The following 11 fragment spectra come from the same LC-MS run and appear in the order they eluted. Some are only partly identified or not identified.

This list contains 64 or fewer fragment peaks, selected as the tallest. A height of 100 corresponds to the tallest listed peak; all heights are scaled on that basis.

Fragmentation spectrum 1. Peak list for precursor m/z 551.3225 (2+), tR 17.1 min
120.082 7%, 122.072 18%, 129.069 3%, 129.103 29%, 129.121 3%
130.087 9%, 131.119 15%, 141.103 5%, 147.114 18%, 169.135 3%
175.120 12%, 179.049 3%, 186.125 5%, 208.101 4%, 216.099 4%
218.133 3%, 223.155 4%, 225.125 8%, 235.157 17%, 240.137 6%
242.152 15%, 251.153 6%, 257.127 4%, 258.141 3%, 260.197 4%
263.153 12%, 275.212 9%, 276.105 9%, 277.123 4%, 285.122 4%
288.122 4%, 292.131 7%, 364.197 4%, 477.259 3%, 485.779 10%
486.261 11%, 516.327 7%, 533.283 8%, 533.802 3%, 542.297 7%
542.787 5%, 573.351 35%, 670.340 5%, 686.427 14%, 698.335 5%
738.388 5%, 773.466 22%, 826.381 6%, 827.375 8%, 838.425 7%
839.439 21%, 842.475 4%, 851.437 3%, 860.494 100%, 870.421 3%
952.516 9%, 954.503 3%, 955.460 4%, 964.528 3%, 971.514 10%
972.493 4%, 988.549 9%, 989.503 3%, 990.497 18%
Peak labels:
ion	m/z
y1 +R	175.120
y4 +GK(+57.02)V	516.327
y5 +G	573.351
y6 +L	686.427
y7 +S	773.466
y8 +S	860.494
y9 +Q	988.549
b2 +IQ	242.152
y8-18	842.475
y9-17	971.514
y9-18^2+	485.779
y9-17^2+	486.261
b2-17	225.125
int. QS	216.099
Leading candidate: IQSSLGGK(+57.02)VR (confidence 0.70)

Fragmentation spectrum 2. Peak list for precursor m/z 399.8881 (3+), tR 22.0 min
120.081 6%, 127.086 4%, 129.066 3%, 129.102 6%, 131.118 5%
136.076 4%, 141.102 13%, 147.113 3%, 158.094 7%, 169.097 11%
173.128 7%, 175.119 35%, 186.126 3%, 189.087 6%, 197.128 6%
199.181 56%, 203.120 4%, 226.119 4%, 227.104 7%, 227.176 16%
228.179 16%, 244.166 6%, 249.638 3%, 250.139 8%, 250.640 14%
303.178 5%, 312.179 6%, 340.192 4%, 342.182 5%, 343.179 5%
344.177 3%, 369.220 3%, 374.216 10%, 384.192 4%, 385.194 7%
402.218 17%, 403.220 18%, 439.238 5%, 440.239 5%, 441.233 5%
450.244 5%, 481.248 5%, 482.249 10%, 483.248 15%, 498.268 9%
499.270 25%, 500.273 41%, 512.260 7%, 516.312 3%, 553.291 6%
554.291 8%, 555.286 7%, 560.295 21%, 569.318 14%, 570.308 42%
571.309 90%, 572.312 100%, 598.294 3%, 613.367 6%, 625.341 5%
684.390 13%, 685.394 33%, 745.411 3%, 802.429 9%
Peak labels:
ion	m/z
y1 +R	175.119
y3 +GA	303.178
y4 +A	374.216
y5 +W	560.295
y6 +K(+57.02)	745.411
y7 +G	802.429
y8^2+ +P	450.244
y1-17	158.094
b8-18^2+	439.238
Leading candidate: LQGPGK(+57.02)WAGAR (confidence 0.40)

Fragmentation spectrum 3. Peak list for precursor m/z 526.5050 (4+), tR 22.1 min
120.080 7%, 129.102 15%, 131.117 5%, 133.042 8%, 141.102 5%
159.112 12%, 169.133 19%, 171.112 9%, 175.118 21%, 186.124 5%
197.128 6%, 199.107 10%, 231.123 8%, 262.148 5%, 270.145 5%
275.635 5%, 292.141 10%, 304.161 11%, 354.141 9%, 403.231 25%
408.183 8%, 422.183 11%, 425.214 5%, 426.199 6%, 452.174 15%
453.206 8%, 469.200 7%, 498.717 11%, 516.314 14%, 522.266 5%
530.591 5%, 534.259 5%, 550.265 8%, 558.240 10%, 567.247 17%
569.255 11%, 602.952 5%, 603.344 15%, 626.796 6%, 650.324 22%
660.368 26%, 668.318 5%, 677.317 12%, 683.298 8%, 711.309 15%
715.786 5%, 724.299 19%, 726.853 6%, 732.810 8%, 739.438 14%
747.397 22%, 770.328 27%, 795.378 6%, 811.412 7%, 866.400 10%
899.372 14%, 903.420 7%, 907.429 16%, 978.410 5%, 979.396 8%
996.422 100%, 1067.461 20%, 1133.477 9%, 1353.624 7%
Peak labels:
ion	m/z
y1 +R	175.118
y2 +E	304.161
y3 +V	403.231
y4 +L	516.314
y5 +S	603.344
y6 +G	660.368
y7 +S	747.397
y8 +C(+57.02)	907.429
y9 +C(+57.02)	1067.461
y10^2+ +K(+57.02)	626.796
y11 +T	1353.624
y11^2+	677.317
y12^2+ +V	726.853
y13^2+ +H	795.378
y13^3+	530.591
y15^2+ +SE	903.420
b2 +TP	199.107
y11-18^2+	668.318
a2	171.112
int. SEH	354.141
int. VSEH	453.206
int. PVSEH	550.265
immonium C(cam)	133.042
Leading candidate: TPVSEHVTK(+57.02)C(+57.02)C(+57.02)SGSLVER (confidence 0.90)

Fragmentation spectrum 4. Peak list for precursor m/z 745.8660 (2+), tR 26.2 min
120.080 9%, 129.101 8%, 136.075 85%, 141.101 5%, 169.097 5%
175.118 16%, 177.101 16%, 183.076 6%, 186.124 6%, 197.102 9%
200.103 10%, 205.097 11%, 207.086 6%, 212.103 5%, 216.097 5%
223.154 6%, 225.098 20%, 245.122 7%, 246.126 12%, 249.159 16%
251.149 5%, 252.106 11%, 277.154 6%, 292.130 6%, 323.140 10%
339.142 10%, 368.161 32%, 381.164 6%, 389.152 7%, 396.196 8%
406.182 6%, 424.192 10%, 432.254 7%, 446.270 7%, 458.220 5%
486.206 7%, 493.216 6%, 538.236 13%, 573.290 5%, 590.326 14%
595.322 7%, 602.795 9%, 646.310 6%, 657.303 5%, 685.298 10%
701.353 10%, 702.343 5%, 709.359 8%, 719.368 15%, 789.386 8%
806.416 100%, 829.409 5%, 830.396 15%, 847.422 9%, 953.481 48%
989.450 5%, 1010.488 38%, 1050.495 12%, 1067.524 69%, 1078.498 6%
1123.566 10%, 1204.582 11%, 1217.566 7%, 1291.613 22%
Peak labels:
ion	m/z
y1 +R	175.118
y4 +GLS	432.254
y5 +Y	595.322
y6 +N	709.359
y7 +P	806.416
y8 +F	953.481
y9 +N	1067.524
y10 +H	1204.582
y10^2+	602.795
y11 +S	1291.613
y11^2+	646.310
b2 +AQ	200.103
b4 +SH	424.192
b5 +N	538.236
b6 +F	685.298
y2-17	245.122
y7-17	789.386
y9-17	1050.495
b2-17	183.076
b4-18	406.182
a4	396.196
int. SH-28	197.102
int. SH-18	207.086
int. PN	212.103
int. QS	216.097
int. SH	225.098
int. SHN	339.142
int. SHNF	486.206
immonium F	120.080
immonium Y	136.075
Leading candidate: AQSHNFPNYGLSR (confidence 0.90)

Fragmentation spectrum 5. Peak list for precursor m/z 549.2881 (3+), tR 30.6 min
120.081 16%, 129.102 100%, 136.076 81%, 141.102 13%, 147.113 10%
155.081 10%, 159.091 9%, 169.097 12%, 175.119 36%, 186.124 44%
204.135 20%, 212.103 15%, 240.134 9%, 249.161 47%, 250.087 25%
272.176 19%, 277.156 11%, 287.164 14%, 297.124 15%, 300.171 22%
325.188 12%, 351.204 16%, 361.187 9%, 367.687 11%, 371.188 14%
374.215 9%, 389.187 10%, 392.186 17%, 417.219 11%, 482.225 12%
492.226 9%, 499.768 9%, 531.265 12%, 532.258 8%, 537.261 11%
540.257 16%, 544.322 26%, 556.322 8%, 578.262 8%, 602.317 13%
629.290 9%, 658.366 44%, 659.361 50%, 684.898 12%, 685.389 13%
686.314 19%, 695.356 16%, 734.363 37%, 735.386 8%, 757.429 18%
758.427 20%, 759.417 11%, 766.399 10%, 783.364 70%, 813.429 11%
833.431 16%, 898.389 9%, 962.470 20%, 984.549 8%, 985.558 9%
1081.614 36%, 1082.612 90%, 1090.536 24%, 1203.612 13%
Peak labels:
ion	m/z
y1 +R	175.119
y3 +AD	361.187
y4 +M	492.226
y6 +K(+57.02)G	734.363
y6^2+	367.687
y7 +V	833.431
y7^2+	417.219
y8 +E	962.470
y9 +Q	1090.536
y10 +L	1203.612
y10^2+	602.317
y11^2+ +W	695.356
b4	556.322
b6 +QE	813.429
y9-17^2+	537.261
b2-17	240.134
b2-18^2+	120.081
immonium W	159.091
Leading candidate: KQWLQEVK(+57.02)GMADR (confidence 0.75)

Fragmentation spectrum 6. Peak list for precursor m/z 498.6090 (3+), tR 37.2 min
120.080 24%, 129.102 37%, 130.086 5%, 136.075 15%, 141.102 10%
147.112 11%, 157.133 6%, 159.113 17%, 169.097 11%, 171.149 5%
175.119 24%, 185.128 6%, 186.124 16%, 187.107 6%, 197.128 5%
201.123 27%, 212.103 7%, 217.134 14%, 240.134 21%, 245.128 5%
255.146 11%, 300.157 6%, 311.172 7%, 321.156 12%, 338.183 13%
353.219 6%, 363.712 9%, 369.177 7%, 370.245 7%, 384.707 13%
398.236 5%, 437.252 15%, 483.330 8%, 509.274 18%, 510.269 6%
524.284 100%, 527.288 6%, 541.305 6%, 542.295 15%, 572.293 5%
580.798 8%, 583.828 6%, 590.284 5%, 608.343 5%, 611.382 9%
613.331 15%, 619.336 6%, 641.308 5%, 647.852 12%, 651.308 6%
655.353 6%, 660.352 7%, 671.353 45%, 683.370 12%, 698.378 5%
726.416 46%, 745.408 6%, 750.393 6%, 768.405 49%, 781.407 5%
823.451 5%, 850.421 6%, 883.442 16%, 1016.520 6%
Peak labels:
ion	m/z
y1 +R	175.119
y2 +Y	338.183
y3 +V	437.252
y4 +S	524.284
y5 +F	671.353
y6 +P	768.405
y6^2+	384.707
y10^2+	655.353
b2 +LA	185.128
b3 +K(+57.02)	370.245
b4 +L	483.330
b6 +QD	726.416
b6^2+	363.712
b11^2+	660.352
y2-17	321.156
y6-18	750.393
b3-17	353.219
a2	157.133
int. SV-28	159.113
int. SV-18	169.097
int. SV	187.107
int. PF-28	217.134
int. PF	245.128
int. K(+57.02)LQD	542.295
immonium F	120.080
immonium Y	136.075
Leading candidate: LAK(+57.02)LQDPFSVYR (confidence 0.90)

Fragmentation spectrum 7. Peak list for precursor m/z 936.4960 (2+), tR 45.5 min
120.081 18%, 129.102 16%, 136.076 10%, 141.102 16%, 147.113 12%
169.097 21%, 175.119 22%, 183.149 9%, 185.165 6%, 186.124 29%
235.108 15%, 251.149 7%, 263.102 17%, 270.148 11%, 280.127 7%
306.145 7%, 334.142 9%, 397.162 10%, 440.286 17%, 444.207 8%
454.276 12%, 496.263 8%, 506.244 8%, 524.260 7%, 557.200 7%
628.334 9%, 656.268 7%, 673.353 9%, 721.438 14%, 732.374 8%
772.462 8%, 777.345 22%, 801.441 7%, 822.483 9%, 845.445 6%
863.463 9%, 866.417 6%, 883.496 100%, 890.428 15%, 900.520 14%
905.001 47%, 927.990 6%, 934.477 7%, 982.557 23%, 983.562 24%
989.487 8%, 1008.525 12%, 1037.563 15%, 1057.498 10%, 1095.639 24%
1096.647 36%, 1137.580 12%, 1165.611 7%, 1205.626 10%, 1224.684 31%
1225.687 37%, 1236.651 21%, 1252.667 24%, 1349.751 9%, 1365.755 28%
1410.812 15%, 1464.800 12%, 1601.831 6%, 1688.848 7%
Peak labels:
ion	m/z
y1 +R	175.119
y6	673.353
y8 +PI	883.496
y9 +V	982.557
y10 +L	1095.639
y11 +E	1224.684
b2 +DF	263.102
b3 +A	334.142
b6 +EK(+57.02)E	777.345
b7 +L	890.428
b8 +V	989.487
b11-18	1252.667
a2	235.108
a3	306.145
parent-17^2+	927.990
int. EK(+57.02)E	444.207
immonium F	120.081
y9 isotope	983.562
y11 isotope	1225.687
Leading candidate: DFAEK(+57.02)ELVPIAAQLDR (confidence 0.75)

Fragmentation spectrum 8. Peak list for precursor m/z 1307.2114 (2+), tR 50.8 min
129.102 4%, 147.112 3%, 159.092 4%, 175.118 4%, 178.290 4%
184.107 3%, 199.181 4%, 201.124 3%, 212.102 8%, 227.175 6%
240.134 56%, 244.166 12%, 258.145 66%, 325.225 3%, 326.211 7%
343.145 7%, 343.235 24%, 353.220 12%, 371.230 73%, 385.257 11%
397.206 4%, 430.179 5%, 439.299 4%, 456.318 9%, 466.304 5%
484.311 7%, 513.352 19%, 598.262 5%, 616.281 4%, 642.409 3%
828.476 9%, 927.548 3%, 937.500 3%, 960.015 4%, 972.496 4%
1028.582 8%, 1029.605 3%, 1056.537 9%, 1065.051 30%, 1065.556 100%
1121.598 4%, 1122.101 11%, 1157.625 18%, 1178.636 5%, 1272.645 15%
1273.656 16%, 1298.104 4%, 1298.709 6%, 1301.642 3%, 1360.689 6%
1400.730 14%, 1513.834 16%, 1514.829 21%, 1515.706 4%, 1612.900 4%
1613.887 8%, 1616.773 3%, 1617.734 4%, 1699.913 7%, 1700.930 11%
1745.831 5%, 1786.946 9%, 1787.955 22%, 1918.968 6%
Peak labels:
ion	m/z
y1 +R	175.118
y3 +PL	385.257
y4 +K	513.352
y6 +WE	828.476
y7 +V	927.548
y8 +T	1028.582
y9 +E	1157.625
y10 +D	1272.645
y11 +K	1400.730
y12 +L	1513.834
y13 +V	1612.900
y14 +S	1699.913
y15 +S	1786.946
y18^2+ +PNM	1065.051
y19^2+ +I	1121.598
b3 +GSI	258.145
b4 +L	371.230
b5 +I	484.311
y18-17^2+	1056.537
b3-18	240.134
b4-18	353.220
b5-18	466.304
a4	343.235
a5	456.318
int. PN-28	184.107
int. IL-28	199.181
int. SI	201.124
int. PN	212.102
int. IL	227.175
int. PNM	343.145
immonium W	159.092
y18^2+ isotope	1065.556
y19^2+ isotope	1122.101
y10 isotope	1273.656
y12 isotope	1514.829
y14 isotope	1700.930
y15 isotope	1787.955
Leading candidate: GSILIPNMSSVLKDETVWEKPLR picked at isotope +1 (confidence 0.98)

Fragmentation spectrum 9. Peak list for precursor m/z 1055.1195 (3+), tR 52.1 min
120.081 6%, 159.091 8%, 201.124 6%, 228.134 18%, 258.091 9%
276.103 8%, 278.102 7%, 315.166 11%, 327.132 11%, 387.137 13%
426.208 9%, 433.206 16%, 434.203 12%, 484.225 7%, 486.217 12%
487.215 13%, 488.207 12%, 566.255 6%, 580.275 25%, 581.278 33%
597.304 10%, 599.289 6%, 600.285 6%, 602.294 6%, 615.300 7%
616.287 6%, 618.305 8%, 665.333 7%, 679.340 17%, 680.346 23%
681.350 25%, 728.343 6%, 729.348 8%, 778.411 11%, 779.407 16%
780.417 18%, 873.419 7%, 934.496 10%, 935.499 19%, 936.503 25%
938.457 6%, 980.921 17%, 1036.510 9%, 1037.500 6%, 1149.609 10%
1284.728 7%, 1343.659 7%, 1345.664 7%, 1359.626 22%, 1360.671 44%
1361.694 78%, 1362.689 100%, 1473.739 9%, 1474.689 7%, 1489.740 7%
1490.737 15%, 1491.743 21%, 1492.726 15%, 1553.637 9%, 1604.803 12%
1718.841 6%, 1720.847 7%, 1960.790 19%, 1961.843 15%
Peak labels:
ion	m/z
y5	597.304
y7 +FE	873.419
y9^2+ +YY	600.285
y12 +GHC(+57.02)	1553.637
y15^2+ +PFY	980.921
b2 +C(+57.02)P	258.091
b3 +E	387.137
y5-17	580.275
immonium F	120.081
immonium W	159.091
y5-17 isotope	581.278
Leading candidate: C(+57.02)PESEQTAWIPFYGHC(+57.02)YYFESSFTR picked at isotope +1 (confidence 0.75)

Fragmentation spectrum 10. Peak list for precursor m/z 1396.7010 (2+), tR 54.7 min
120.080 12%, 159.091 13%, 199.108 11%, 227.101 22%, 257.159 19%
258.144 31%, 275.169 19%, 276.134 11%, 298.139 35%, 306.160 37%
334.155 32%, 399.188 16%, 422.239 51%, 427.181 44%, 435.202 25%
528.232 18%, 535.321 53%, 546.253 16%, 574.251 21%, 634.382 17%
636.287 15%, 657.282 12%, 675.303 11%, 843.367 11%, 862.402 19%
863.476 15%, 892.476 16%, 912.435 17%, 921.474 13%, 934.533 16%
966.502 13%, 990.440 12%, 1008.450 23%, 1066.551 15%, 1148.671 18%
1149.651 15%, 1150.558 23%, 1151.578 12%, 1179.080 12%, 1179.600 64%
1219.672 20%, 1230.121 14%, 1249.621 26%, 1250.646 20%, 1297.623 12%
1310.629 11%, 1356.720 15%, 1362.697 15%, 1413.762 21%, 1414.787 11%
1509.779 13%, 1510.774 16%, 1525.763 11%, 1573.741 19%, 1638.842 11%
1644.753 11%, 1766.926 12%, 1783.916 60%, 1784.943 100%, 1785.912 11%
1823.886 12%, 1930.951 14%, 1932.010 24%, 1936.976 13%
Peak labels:
ion	m/z
y2 +QK	275.169
y3 +F	422.239
y4 +L	535.321
y5 +V	634.382
y9	934.533
y11 +TL	1148.671
y14 +GHA	1413.762
y17^2+ +PLC(+57.02)	892.476
y22^2+	1179.080
b2 +WF	334.155
b3 +T	435.202
b8	1008.450
y2-18	257.159
y2-17	258.144
y17-17	1766.926
b7-18	843.367
b8-18	990.440
a2	306.160
int. PEA	298.139
int. TPEA	399.188
int. PEAE	427.181
int. PEAEF	574.251
int. PLC(+57.02)GHA	636.287
immonium F	120.080
immonium W	159.091
Leading candidate: WFTPEAEFPLC(+57.02)GHATLASAAVLFQK picked at isotope +1 (confidence 0.90)

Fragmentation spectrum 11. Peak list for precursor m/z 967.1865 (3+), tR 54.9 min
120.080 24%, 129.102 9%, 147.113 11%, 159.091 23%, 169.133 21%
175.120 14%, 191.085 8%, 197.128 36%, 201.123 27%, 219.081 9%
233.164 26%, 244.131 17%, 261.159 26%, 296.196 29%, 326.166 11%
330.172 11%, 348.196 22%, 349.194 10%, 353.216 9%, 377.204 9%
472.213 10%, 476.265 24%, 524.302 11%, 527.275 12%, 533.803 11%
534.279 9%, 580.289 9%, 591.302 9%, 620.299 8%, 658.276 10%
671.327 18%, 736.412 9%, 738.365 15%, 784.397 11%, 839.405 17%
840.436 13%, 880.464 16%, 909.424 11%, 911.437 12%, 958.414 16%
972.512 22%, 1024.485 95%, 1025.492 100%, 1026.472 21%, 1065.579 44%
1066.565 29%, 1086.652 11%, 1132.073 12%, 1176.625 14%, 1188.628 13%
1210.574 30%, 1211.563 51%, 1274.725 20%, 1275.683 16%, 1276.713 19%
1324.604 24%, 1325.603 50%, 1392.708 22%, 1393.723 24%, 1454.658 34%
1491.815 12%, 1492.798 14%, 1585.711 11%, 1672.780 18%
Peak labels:
ion	m/z
y1 +K	147.113
y5	671.327
y6 +I	784.397
y9 +PAL	1065.579
y12 +AQ(+0.98)Q	1393.723
y13 +V	1492.798
y20^2+	1132.073
y21^2+ +I	1188.628
b3 +DIP	326.166
b5 +VV	524.302
y1-18	129.102
y7-17	880.464
y8-17^2+	476.265
y10-17	1176.625
y17-18^2+	972.512
a2	201.123
int. PVV	296.196
immonium W	159.091
Leading candidate: DIPVVIDADGLWLVAQ(+0.98)QPALIHSYHK (confidence 0.60) / DIPVVIDADGLWLVAQQ(+0.98)PALIHSYHK (confidence 0.25)

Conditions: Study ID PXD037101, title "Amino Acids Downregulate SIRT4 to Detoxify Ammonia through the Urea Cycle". Biological source: Mus musculus. Conditions of this sample: material: liver; extract: carbamyl-lysine peptide immunoenrichment. Cleaved with trypsin. Acquisition details: instrument Orbitrap Fusion Lumos, fragmentation HCD.